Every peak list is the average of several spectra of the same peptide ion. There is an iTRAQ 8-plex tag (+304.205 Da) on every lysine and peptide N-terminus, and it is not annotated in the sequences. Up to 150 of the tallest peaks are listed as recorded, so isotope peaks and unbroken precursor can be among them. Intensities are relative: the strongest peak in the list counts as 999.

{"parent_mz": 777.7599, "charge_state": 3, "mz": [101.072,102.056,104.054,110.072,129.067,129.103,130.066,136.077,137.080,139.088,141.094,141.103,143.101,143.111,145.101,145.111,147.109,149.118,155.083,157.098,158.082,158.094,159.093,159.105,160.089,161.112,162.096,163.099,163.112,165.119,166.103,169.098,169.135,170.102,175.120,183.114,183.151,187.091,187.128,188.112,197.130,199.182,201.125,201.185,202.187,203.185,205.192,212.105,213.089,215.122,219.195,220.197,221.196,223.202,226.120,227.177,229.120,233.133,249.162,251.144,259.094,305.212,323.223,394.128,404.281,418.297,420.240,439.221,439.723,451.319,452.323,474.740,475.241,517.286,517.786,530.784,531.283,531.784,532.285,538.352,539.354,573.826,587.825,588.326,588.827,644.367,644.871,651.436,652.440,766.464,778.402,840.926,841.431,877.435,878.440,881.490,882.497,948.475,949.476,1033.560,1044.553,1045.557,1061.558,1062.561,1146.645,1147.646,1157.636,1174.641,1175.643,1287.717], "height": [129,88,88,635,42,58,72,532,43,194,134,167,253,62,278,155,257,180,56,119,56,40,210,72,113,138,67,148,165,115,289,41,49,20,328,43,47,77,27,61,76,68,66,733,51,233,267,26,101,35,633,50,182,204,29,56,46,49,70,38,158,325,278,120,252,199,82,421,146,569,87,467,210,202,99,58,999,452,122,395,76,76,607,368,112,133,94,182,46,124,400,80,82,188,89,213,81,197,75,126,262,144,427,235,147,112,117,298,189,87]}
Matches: {"DRGEDALIIYDDLSK": 0.99}
Modifications: only the fixed ones
Molecular formula: C88[13C]14H167N25[15N]2O34
Calculated mass: 2330.2579 Da
Explained intensity: 51%
Bonds covered: 11 of 14
Order not fixed by the main ion series: R2-D5
What each peak is: 451.319 y1; 538.352 y2; 651.436 y3; 766.464 y4; 881.490 y5; 1044.553 y6; 1157.636 y7; 420.240 b1; 877.435 b5; 439.221 b5++; 948.475 b6; 474.740 b6++; 1061.558 b7; 531.283 b7++; 1174.641 b8; 587.825 b8++; 1287.717 b9; 644.367 b9++; 840.926 b12++; 1033.560 a7; 1146.645 a8; 394.128 YDD internal; 102.056 imm(E); 136.077 imm(Y); 305.212 whole tag; 137.080 imm(Y) isotope; 439.723 b5++ isotope; 452.323 y1 isotope; 475.241 b6++ isotope; 531.784 b7++ isotope; 532.285 b7++ 2nd isotope; 539.354 y2 isotope; 588.326 b8++ isotope; 588.827 b8++ 2nd isotope; 644.871 b9++ isotope; 652.440 y3 isotope; 841.431 b12++ isotope; 878.440 b5 isotope; 882.497 y5 isotope; 949.476 b6 isotope; 1045.557 y6 isotope; 1062.561 b7 isotope; 1147.646 a8 isotope; 1175.643 b8 isotope

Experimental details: The sample originates from Escherichia coli. Fragmented using HCD.